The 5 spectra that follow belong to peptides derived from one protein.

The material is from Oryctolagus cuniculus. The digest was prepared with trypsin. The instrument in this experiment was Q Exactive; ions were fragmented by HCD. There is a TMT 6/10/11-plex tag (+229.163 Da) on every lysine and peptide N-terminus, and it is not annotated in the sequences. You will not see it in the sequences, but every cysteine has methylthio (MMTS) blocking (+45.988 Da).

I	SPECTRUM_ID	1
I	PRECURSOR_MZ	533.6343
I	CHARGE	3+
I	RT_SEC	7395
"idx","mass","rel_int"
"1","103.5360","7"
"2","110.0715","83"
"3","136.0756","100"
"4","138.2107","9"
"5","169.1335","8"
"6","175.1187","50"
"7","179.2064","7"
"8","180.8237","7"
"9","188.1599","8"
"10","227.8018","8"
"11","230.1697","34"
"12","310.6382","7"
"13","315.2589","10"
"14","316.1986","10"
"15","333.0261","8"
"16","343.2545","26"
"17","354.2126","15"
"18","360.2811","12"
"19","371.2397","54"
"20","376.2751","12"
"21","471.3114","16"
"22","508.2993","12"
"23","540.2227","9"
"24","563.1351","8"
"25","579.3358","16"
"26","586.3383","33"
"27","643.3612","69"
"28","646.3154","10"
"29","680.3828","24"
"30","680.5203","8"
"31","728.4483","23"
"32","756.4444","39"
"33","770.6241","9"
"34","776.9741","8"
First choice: IQDGIYTAHPVR
Probability: 99%
Not ruled out: none
Fragment matches:
* 110.0715 = imm. H
* 136.0756 = imm. Y
* 175.1187 = y1
* 230.1697 = whole tag
* 315.2589 = a1
* 343.2545 = b1
* 354.2126 = y3-NH3
* 371.2397 = y3
* 471.3114 = b2
* 508.2993 = y4
* 579.3358 = y5
* 586.3383 = b3
* 643.3612 = b4
* 680.3828 = y6
* 728.4483 = a5
* 756.4444 = b5

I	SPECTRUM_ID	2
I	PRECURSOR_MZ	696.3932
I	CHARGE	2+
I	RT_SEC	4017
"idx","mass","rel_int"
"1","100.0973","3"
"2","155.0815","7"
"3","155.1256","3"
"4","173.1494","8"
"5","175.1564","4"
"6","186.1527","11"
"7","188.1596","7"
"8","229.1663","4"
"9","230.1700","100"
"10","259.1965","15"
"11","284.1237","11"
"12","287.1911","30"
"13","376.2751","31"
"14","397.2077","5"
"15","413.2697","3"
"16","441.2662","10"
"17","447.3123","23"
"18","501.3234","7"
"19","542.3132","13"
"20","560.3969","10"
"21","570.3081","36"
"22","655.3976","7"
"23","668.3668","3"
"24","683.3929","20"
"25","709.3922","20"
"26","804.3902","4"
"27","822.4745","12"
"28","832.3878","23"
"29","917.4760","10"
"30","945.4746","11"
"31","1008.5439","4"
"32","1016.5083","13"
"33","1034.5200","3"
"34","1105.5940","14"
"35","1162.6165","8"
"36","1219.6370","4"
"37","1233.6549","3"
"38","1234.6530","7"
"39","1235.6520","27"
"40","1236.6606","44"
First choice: GPGELCLAK
Probability: 99%
Not ruled out: none
Fragment matches:
* 155.0815 = PG internal
* 230.1700 = whole tag
* 259.1965 = a1
* 284.1237 = PGE internal
* 287.1911 = b1
* 376.2751 = y1
* 397.2077 = PGEL internal
* 413.2697 = a3
* 441.2662 = b3
* 447.3123 = y2
* 542.3132 = a4
* 560.3969 = y3
* 570.3081 = b4
* 655.3976 = a5
* 683.3929 = b5
* 709.3922 = y4
* 804.3902 = a6
* 822.4745 = y5
* 832.3878 = b6
* 917.4760 = a7
* 945.4746 = b7
* 1008.5439 = y7
* 1016.5083 = b8
* 1105.5940 = y8

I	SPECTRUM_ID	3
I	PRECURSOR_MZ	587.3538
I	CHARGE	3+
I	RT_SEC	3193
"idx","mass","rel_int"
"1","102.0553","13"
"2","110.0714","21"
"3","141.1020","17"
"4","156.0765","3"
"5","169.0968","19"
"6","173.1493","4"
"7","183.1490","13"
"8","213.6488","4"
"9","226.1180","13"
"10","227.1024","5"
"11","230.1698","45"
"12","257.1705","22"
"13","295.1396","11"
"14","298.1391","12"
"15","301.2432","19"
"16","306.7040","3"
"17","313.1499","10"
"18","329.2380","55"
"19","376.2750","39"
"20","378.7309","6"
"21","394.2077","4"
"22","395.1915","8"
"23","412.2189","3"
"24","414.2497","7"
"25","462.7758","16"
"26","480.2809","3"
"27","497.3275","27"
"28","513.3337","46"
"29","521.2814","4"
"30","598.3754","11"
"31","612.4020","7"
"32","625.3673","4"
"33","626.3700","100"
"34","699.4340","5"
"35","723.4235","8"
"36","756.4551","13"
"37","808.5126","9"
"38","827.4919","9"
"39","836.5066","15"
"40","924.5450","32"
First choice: VPAEPIPAGSVHK
Probability: 99%
Not ruled out: none
Fragment matches:
* 102.0553 = imm. E
* 110.0714 = imm. H
* 141.1020 = PA-CO internal
* 169.0968 = PA internal
* 226.1180 = PAG internal
* 227.1024 = EP internal
* 230.1698 = whole tag
* 257.1705 = y2++
* 298.1391 = PAE internal
* 301.2432 = a1
* 306.7040 = y3++
* 313.1499 = PAGS internal
* 329.2380 = b1
* 376.2750 = y1
* 378.7309 = y5++
* 395.1915 = PAEP internal
* 412.2189 = PAGSV internal
* 414.2497 = y6++
* 462.7758 = y7++
* 497.3275 = b3
* 513.3337 = y2
* 598.3754 = a4
* 612.4020 = y3
* 626.3700 = b4
* 699.4340 = y4
* 723.4235 = b5
* 756.4551 = y5
* 808.5126 = a6
* 827.4919 = y6
* 836.5066 = b6
* 924.5450 = y7

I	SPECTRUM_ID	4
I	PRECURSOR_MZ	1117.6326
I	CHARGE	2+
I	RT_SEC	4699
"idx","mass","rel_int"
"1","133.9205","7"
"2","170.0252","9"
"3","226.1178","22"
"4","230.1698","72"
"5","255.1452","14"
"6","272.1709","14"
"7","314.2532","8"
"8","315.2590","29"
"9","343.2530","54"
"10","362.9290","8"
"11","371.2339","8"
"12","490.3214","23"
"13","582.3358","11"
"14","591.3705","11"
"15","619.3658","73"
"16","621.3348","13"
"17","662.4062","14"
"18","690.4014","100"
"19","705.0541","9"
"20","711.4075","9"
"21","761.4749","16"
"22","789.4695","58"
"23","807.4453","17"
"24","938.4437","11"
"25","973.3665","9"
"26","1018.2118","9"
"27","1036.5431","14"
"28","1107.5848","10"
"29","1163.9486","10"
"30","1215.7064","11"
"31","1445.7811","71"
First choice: LFEAVPQLAGTAPQAPAAPR
Probability: 99%
Not ruled out: none
Fragment matches:
* 226.1178 = PQ internal
* 230.1698 = whole tag
* 255.1452 = y2-NH3
* 272.1709 = y2
* 315.2590 = a1
* 343.2530 = b1
* 490.3214 = b2
* 582.3358 = y6
* 591.3705 = a3
* 619.3658 = b3
* 662.4062 = a4
* 690.4014 = b4
* 761.4749 = a5
* 789.4695 = b5
* 807.4453 = y8
* 1036.5431 = y11
* 1107.5848 = y12
* 1445.7811 = y15

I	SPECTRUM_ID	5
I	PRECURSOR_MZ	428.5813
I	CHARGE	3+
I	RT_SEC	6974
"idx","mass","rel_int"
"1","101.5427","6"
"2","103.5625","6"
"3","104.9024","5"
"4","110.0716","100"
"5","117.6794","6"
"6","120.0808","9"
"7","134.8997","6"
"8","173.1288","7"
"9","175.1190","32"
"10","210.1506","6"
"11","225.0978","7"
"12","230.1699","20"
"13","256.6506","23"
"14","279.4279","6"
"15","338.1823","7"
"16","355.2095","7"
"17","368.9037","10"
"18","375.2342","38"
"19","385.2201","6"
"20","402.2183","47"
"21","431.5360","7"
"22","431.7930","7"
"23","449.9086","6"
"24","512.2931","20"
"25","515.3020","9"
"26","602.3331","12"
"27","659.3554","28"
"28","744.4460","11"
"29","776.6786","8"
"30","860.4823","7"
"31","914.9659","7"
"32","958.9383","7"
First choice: GDLSGLHSLR
Probability: 99%
Not ruled out: none
Fragment matches:
* 110.0716 = imm. H
* 175.1190 = y1
* 225.0978 = HS internal
* 230.1699 = whole tag
* 256.6506 = y4++
* 338.1823 = LHS internal
* 375.2342 = y3
* 385.2201 = y7++
* 402.2183 = b2
* 512.2931 = y4
* 515.3020 = b3
* 602.3331 = b4
* 659.3554 = b5

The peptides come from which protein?
Xin actin binding repeat containing 1 (XIRP1, G1U037).